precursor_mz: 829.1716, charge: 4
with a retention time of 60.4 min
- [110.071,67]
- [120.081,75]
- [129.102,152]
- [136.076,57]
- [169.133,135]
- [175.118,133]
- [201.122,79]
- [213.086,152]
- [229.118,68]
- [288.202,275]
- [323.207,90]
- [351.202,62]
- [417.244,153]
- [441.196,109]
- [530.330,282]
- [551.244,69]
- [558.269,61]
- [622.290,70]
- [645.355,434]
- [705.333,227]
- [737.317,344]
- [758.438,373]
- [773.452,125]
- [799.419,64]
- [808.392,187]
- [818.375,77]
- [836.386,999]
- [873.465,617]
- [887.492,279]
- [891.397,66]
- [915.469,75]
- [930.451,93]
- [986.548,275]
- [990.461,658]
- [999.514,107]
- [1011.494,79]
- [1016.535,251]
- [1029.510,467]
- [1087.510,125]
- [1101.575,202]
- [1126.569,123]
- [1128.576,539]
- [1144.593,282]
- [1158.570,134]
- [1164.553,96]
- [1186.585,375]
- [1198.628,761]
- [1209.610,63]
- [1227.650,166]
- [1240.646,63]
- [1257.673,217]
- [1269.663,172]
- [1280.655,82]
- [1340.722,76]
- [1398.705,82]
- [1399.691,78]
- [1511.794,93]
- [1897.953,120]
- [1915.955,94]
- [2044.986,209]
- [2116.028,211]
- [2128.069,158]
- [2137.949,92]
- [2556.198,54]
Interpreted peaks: {"175.118": "y1", "288.202": "y2", "417.244": "y3", "530.330": "y4", "645.355": "y5", "758.438": "y6", "873.465": "y7", "986.548": "y8", "1101.575": "y9", "1198.628": "y10", "1269.663": "y11", "1398.705": "y12", "1511.794": "y13", "1897.953": "y16", "2128.069": "y18", "1029.510": "y28(3+)", "622.290": "b7", "737.317": "b8", "836.386": "b9", "990.461": "b11", "1087.510": "b12", "1186.585": "b13", "1915.955": "b19", "2044.986": "b20", "2116.028": "b21", "1164.553": "b23(2+)", "2556.198": "b25", "1280.655": "y23-NH3(2+)", "818.375": "b9-H2O", "808.392": "a9", "201.122": "internal VE-CO", "213.086": "internal PD", "229.118": "internal VE", "351.202": "internal VPGP", "441.196": "internal PDID", "110.071": "imm. H"}
Best candidate: AGVGEHADVPGPVMVEEKLEAPDIDLDLELR
Probability: 0.99
Mods: none | Molecular formula: C144H233N37O50S | Calculated monoisotopic mass: 3312.6548 Da | Error: +0.8 ppm | Intensity explained: 69% | Neutral mass: 3312.657 Da | Residues whose order the peaks leave open: A1-V3, G4-A7, P10-G11, M14-V15, E16-K18
Looks chimeric with: SVYAHFPINVVIQENGSLVEIR, 3+, precursor 828.78. Ions: b5 558.269, b6 705.333, y7 773.452, y8 887.492, b8 915.469, y9 1016.535, b10 1128.576, y10 1144.593, b11 1227.650, y11 1257.673, b12 1340.722

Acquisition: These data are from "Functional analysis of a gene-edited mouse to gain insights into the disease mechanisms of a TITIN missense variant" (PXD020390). In terms of species, the sample is from Mus musculus. Recorded for this sample: material: heart. Proteins were subjected to digestion with trypsin. The peptides were measured on Q Exactive.